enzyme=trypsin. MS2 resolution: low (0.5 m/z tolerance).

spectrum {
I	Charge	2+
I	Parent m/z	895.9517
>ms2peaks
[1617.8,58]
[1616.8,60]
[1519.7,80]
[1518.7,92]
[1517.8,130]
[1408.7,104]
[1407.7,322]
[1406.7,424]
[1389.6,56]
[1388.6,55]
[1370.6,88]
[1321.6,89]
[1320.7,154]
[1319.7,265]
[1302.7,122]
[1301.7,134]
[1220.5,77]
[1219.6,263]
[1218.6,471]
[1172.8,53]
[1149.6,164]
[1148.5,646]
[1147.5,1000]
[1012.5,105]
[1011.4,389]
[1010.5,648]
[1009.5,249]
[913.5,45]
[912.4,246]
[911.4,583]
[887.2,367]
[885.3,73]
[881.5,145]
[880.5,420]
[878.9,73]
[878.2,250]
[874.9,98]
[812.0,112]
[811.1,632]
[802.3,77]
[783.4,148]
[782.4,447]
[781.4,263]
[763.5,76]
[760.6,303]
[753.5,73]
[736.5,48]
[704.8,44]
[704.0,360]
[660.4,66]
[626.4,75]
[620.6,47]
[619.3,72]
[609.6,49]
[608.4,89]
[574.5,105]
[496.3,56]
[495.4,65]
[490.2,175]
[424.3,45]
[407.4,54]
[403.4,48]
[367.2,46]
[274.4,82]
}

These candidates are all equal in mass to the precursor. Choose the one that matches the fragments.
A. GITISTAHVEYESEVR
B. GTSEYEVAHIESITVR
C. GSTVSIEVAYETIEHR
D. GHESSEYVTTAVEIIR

A; GITISTAHVEYESEVR. Ion types: b and y; matched: 26 for A, 5 for B, 1 for C and 2 for D.

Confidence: very high, 99%
Peak annotations: 274.4 y_2 | 367.2 b_4-18 | 403.4 y_3 | 490.2 y_4 | 574.5 y_9^2 | 619.3 y_5 | 626.4 b_7-18 | 660.4 y_11^2 | 704.0 y_12^2 | 753.5 a_8 | 760.6 y_13^2 | 763.5 b_8-18 | 781.4 b_8 | 782.4 y_6 | 783.4 y_6 isotope | 811.1 y_14^2 | 880.5 b_9 | 881.5 b_9 isotope | 887.2 prec-18^2 | 911.4 y_7 | 912.4 y_7 isotope | 1009.5 b_10 | 1010.5 y_8 | 1011.4 y_8 isotope | 1147.5 y_9 | 1148.5 y_9 isotope | 1172.8 b_11 | 1218.6 y_10 | 1219.6 y_10 isotope | 1301.7 b_12 | 1302.7 b_12 isotope | 1319.7 y_11 | 1320.7 y_11 isotope | 1370.6 b_13-18 | 1389.6 y_12-17 | 1406.7 y_12 | 1407.7 y_12 isotope | 1517.8 b_14 | 1518.7 b_14 isotope | 1616.8 b_15 | 1617.8 b_15 isotope